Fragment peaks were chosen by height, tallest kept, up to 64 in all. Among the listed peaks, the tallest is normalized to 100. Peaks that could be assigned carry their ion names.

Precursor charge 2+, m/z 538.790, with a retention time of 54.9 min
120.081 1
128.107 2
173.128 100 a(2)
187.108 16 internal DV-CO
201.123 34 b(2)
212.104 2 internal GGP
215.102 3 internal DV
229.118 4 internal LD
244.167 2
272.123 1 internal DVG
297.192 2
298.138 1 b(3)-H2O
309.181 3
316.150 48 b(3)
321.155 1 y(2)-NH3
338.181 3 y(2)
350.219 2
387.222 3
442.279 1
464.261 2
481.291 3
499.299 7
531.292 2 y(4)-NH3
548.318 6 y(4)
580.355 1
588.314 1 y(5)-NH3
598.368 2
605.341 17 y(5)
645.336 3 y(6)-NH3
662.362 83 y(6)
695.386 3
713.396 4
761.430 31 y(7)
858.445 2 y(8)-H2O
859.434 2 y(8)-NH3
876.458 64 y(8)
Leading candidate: SLDVGGPLRY - 99%
Modifications: none; Theoretical neutral mass: 1075.5662 Da; Bonds covered: 6 of 9; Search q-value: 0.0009; Protein: Peroxisomal membrane protein 2 (PXMP2, Q9NR77); Species: Homo sapiens

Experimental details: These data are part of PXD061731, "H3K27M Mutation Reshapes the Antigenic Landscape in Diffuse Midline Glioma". Source species: Homo sapiens. Sample details: strain: BT245; material: cells; genotype: H3K27M mutant (parental); health: diffuse midline glioma, H3K27-altered; treatment: untreated; medium: tumour stem medium; extract: HLA class I immunoprecipitation (W6/32). Digestion protocol: none (no protease). For these measurements the instrument was Orbitrap Exploris 480 and fragmentation was done by HCD.